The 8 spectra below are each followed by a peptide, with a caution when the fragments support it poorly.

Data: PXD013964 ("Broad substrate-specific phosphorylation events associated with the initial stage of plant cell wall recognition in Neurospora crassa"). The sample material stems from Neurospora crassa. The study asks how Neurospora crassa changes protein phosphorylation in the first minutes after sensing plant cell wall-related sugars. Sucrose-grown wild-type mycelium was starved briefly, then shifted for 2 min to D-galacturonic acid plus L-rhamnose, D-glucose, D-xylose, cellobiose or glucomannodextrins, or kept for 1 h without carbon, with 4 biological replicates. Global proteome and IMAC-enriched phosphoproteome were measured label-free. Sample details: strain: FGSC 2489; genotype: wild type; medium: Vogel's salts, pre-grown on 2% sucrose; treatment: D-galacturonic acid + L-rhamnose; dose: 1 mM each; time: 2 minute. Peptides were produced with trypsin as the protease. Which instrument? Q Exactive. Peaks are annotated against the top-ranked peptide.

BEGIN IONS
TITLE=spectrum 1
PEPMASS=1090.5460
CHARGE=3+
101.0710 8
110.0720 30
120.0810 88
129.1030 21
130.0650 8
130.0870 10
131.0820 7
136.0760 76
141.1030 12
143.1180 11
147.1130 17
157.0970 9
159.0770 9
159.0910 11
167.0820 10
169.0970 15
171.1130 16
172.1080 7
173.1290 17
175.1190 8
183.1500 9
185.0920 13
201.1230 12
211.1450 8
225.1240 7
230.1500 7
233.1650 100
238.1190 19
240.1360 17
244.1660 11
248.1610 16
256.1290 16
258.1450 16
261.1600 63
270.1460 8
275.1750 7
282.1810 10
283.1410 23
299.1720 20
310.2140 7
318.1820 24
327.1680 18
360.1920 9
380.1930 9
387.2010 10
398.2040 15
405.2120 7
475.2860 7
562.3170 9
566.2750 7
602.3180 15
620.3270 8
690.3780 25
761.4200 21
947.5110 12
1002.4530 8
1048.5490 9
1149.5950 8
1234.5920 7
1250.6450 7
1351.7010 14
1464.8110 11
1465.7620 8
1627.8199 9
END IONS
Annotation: y1+ 147.1130, y2+ 248.1610, y4+ 475.2860, y5+ 562.3170, y7+ 690.3780, y8+ 761.4200, y10+ 947.5110, y11+ 1048.5490, y12+ 1149.5950, y13+ 1250.6450, y14+ 1351.7010, y15+ 1464.8110, b2+ 261.1600, b3+ 318.1820, b4+ 405.2120, y1-H2O+ 129.1030, y1-NH3+ 130.0870, y2-H2O+ 230.1500, b4-H2O+ 387.2010, a2+ 233.1650, int SA-CO 131.0820, int LG-CO 143.1180, int SP-CO 157.0970, int SA 159.0770, int SP-H2O 167.0820, int LG 171.1130, int LS-CO 173.1290, int SP 185.0920, int LS 201.1230, int PSA-H2O 238.1190, int PSA 256.1290, int LGS 258.1450, int VAGA 299.1720, int PSAA 327.1680, int PSAAA 398.2040, H immonium 110.0720, F immonium 120.0810, Y immonium 136.0760
Ranking:
1. FLGSPSAAALSDDASLHYITTTTSVAGASNITK via the M+2 peak: fairly high
Molecular formula: C142H227N37O51
Calculated monoisotopic mass: 3266.6307 Da
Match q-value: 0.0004
Order taken from the database: F1-L2, P5-Y18, S24-V25, G27-A28, N30-I31

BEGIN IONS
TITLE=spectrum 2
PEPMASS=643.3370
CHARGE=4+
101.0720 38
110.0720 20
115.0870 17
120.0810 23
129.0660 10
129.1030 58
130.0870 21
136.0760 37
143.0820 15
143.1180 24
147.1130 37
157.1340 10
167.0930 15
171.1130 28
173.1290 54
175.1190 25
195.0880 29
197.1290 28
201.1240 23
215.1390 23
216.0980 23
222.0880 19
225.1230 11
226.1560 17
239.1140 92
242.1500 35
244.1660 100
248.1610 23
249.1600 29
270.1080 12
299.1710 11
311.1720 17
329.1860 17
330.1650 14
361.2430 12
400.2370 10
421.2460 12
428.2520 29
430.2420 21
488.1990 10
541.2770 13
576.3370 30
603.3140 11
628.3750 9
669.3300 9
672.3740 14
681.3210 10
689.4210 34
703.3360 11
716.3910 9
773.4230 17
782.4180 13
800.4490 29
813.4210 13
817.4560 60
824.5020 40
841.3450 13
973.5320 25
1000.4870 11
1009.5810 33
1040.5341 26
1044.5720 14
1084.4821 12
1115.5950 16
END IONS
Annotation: y1+ 147.1130, y2+ 248.1610, y3+ 361.2430, y5+ 576.3370, y6+ 689.4210, b2+ 239.1140, y1-H2O+ 129.1030, y1-NH3+ 130.0870, y7-NH3+ 800.4490, y7-H2O++ 400.2370, int PNV 311.1720, Q immonium 101.0720, H immonium 110.0720, F immonium 120.0810
Ranking:
1. THPNVDKNVFN[Deamidated]SSQAIQLSQITK: very low
2. THPNVDKNVFNSSQAIQLSQITK via the M+1 peak: very low
3. THPNVDKN[Deamidated]VFNSSQAIQLSQITK: very low
4. THPN[Deamidated]VDKNVFNSSQAIQLSQITK: very low

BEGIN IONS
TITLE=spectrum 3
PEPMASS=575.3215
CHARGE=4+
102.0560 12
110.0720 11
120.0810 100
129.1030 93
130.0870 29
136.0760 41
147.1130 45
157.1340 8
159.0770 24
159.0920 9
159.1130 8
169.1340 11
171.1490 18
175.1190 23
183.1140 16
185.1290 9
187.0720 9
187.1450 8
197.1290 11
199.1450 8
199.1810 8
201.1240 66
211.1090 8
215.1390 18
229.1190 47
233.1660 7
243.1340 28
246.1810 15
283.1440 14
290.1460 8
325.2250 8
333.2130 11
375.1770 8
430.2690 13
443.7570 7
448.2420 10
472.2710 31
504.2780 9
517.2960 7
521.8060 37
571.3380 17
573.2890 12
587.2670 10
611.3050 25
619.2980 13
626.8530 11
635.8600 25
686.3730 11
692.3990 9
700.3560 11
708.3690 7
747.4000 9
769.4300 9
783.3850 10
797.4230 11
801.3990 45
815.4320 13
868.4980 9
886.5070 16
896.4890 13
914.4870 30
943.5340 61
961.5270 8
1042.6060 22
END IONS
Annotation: y1+ 147.1130, y2+ 246.1810, y3+ 333.2130, y4+ 430.2690, y9+ 886.5070, y9++ 443.7570, y10+ 943.5340, y10++ 472.2710, y11+ 1042.6060, y11++ 521.8060, y12++ 571.3380, y13++ 635.8600, y14++ 692.3990, b2+ 215.1390, b5+ 573.2890, b6+ 686.3730, b7+ 801.3990, b8+ 914.4870, y1-H2O+ 129.1030, y1-NH3+ 130.0870, y9-H2O+ 868.4980, y13-H2O++ 626.8530, b2-H2O+ 197.1290, b3-H2O+ 325.2250, b7-H2O+ 783.3850, a2+ 187.1450, int VV-CO 171.1490, int VV 199.1450, int DI-CO 201.1240, int DI 229.1190, int IE 243.1340, E immonium 102.0560
Ranking:
1. LTKDDIDIIEVVGGGSRVPSVK via the M+1 peak: high
Molecular formula: C100H173N27O34
Calculated monoisotopic mass: 2296.2638 Da
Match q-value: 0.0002
Order taken from the database: L1-T2, K3-D5, G14-V18

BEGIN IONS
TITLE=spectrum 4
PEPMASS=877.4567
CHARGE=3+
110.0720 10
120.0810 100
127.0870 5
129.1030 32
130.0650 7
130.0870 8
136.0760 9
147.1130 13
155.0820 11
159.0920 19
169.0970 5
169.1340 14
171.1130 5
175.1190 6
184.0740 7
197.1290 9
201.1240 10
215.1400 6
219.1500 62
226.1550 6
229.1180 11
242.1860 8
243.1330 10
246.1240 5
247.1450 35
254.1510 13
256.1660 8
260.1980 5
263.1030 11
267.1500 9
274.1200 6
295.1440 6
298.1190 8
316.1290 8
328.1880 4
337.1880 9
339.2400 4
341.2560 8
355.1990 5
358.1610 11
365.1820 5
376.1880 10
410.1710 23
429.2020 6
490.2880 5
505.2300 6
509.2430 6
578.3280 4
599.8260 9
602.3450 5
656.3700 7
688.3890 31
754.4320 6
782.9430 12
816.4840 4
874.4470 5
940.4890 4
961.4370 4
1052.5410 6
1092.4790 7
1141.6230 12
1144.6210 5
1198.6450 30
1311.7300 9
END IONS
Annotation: y1+ 147.1130, y2+ 260.1980, y4+ 490.2880, y6+ 688.3890, y7+ 816.4840, y10+ 1141.6230, y11+ 1198.6450, y11++ 599.8260, y12+ 1311.7300, y12++ 656.3700, y14++ 754.4320, y15++ 782.9430, b2+ 247.1450, b4+ 509.2430, y1-H2O+ 129.1030, y1-NH3+ 130.0870, y2-H2O+ 242.1860, a2+ 219.1500, int GP-CO 127.0870, int GP 155.0820, int PV-CO 169.1340, int LG 171.1130, int PV 197.1290, int DL-CO 201.1240, int LE-CO 215.1400, int KP 226.1550, int DL 229.1180, int LE 243.1330, int GPV 254.1510, int FD 263.1030, int FF-CO 267.1500, int FF 295.1440, int EW-H2O 298.1190, int EW 316.1290, int DLE 358.1610, int FDL 376.1880, int FFD 410.1710, int PTSE[Methyl] 429.2020, int FDLE 505.2300, int PVLGPN 578.3280, F immonium 120.0810, W immonium 159.0920
Ranking:
1. VFFDLEWEGPVLGPNNKPTSE[Methyl]IK: fairly high
Molecular formula: C123H184N28O36
Calculated monoisotopic mass: 2629.3428 Da
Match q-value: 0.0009
Order taken from the database: V1-F2, F3-D4, L5-E8, P10-V11, P14-N16, P18-T19, S20-E21

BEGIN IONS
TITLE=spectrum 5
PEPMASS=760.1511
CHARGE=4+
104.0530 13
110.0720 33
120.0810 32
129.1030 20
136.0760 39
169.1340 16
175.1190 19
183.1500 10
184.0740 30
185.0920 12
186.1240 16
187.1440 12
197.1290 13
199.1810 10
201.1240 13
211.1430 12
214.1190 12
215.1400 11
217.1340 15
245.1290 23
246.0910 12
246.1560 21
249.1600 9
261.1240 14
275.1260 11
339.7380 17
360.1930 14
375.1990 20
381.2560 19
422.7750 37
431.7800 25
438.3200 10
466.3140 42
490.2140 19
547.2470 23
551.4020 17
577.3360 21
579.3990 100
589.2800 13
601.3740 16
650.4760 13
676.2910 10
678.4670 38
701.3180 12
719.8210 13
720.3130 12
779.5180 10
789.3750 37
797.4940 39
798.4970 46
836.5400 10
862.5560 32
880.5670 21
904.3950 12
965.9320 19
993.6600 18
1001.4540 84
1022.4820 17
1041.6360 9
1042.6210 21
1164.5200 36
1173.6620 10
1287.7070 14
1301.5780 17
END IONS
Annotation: y1+ 175.1190, y2+ 246.1560, y3+ 375.1990, y5+ 547.2470, y6+ 676.2910, y7+ 789.3750, y8+ 904.3950, y9+ 1001.4540, y10+ 1164.5200, y11+ 1301.5780, y12++ 719.8210, y16++ 965.9320, y17++ 1022.4820, b4+ 466.3140, b5+ 579.3990, b6+ 678.4670, b6++ 339.7380, b7+ 779.5180, b8+ 880.5670, b2-NH3++ 120.0810, b7-H2O++ 381.2560, b8-H2O+ 862.5560, b8-H2O++ 431.7800, a4+ 438.3200, a5+ 551.4020, a6+ 650.4760, int VP-CO 169.1340, int PI-CO 183.1500, int TL-CO 187.1440, int VP 197.1290, int VT 201.1240, int PI 211.1430, int TL 215.1400, int YP 261.1240, int HH 275.1260, H immonium 110.0720, Y immonium 136.0760
Ranking:
1. RVPIIVTTLLTYLDHHYPDLEGDEAR via the M+1 peak: high
Molecular formula: C137H214N36O42
Calculated monoisotopic mass: 3035.5716 Da
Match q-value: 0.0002
Order taken from the database: R1-I4, T11-D14, G22-D23

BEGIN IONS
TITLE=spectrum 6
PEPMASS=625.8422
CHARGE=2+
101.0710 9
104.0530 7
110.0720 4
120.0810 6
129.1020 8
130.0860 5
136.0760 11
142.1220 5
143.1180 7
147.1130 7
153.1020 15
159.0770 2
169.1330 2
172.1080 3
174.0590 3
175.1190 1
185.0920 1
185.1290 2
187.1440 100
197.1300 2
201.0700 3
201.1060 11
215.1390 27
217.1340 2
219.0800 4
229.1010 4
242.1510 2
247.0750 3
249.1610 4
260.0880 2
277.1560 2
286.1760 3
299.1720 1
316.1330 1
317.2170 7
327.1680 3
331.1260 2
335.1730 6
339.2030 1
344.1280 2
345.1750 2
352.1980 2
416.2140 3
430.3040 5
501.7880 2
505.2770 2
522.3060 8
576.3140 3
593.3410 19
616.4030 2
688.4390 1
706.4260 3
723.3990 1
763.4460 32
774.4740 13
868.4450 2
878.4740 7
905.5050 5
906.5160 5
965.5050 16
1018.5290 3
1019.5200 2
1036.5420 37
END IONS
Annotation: y2+ 352.1980, y4+ 522.3060, y5+ 593.3410, y6+ 706.4260, y7+ 763.4460, y8+ 878.4740, y9+ 965.5050, y10+ 1036.5420, b2+ 215.1390, b3+ 286.1760, y1-NH3+ 172.1080, y2-NH3+ 335.1730, y4-NH3+ 505.2770, y5-NH3+ 576.3140, y10-H2O+ 1018.5290, y10-NH3+ 1019.5200, b2-H2O+ 197.1300, a2+ 187.1440, int AS 159.0770, int IA 185.1290, int GIA 242.1510, int LY-CO 249.1610, int SDG 260.0880, int LY 277.1560, int GIAG 299.1720, int ASDG 331.1260, Y immonium 136.0760
Ranking:
1. TIASDGIAGLYR[Methyl]: fairly high
Molecular formula: C55H91N15O18
Calculated monoisotopic mass: 1249.6667 Da
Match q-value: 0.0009
Order taken from the database: T1-I2, G9-L10, Y11-R12

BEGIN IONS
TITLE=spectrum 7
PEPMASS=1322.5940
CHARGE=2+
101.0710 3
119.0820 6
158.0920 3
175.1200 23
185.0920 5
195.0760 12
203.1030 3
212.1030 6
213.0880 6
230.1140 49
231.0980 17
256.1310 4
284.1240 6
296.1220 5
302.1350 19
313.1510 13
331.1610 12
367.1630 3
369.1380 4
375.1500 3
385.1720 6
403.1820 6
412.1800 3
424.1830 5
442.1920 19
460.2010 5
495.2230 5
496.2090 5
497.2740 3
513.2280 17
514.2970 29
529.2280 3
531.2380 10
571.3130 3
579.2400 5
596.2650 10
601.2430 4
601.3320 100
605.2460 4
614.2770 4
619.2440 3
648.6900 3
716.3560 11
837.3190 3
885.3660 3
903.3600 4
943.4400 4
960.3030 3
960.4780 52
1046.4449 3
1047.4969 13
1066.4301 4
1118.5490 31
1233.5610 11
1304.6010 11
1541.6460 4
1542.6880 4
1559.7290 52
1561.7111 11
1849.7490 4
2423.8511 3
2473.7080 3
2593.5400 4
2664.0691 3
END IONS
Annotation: y1+ 175.1200, y4+ 514.2970, y5+ 601.3320, y6+ 716.3560, y8+ 960.4780, y9+ 1047.4969, y10+ 1118.5490, y11+ 1233.5610, y12+ 1304.6010, y15+ 1559.7290, b2+ 230.1140, b3+ 331.1610, b4+ 460.2010, b5+ 531.2380, y1-NH3+ 158.0920, y4-NH3+ 497.2740, y8-NH3+ 943.4400, y15-NH3+ 1542.6880, b2-H2O+ 212.1030, b2-NH3+ 213.0880, b3-H2O+ 313.1510, b4-H2O+ 442.1920, b5-H2O+ 513.2280, b6-H2O+ 614.2770, b9-H2O+ 903.3600, b10-H2O+ 1066.4301, int SP 185.0920, int TE-CO 203.1030, int TE 231.0980, int PGT 256.1310, int TEA-H2O 284.1240, int TEA 302.1350, int ATSD 375.1500, int TEAT 403.1820, Q immonium 101.0710
Ranking:
1. TQTEATSDSYPGTADASPFDSPLER via the M+1 peak: high
Molecular formula: C111H167N29O46
Calculated monoisotopic mass: 2642.1620 Da
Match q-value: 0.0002
Order taken from the database: T1-Q2, T6-Y10, P11-T13, P18-F19, P22-E24

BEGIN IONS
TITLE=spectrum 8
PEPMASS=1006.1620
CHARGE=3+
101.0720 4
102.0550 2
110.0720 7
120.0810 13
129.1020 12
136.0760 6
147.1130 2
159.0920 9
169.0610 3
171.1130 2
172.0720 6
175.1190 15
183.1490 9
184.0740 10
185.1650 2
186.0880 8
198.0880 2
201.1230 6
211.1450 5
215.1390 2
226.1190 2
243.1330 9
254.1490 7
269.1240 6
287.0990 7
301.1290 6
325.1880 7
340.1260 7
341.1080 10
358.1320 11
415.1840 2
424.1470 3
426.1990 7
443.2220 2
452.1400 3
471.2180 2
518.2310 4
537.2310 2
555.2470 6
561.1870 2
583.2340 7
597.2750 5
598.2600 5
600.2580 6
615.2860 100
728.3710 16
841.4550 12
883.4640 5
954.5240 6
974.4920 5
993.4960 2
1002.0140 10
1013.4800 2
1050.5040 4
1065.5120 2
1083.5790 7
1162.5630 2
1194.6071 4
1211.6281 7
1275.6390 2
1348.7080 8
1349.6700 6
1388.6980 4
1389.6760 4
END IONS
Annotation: y1+ 175.1190, y5+ 518.2310, y6+ 615.2860, y7+ 728.3710, y8+ 841.4550, y9+ 954.5240, y10+ 1083.5790, y11+ 1211.6281, y12+ 1348.7080, y18++ 1002.0140, b2+ 186.0880, b4+ 358.1320, b5+ 471.2180, b6+ 600.2580, b9+ 1013.4800, y6-H2O+ 597.2750, y6-NH3+ 598.2600, y11-NH3+ 1194.6071, y18-NH3++ 993.4960, y19-NH3++ 1050.5040, b2-NH3+ 169.0610, b4-H2O+ 340.1260, b4-NH3+ 341.1080, b6-NH3+ 583.2340, a5+ 443.2220, int NG 172.0720, int PL-CO 183.1490, int PL 211.1450, int IE-CO 215.1390, int IE 243.1330, int NGD 287.0990, int WN 301.1290, int NPL 325.1880, int GDIE 415.1840, Q immonium 101.0720, E immonium 102.0550, H immonium 110.0720, W immonium 159.0920
Ranking:
1. ANGDIEIWNPLNGSWHQELLIPGGNDR via the M+1 peak: fairly high
Molecular formula: C133H199N39O42
Calculated monoisotopic mass: 3014.4635 Da
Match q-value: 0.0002
Order taken from the database: A1-N2, G3-D4, I7-N9, P10-W15, G23-D26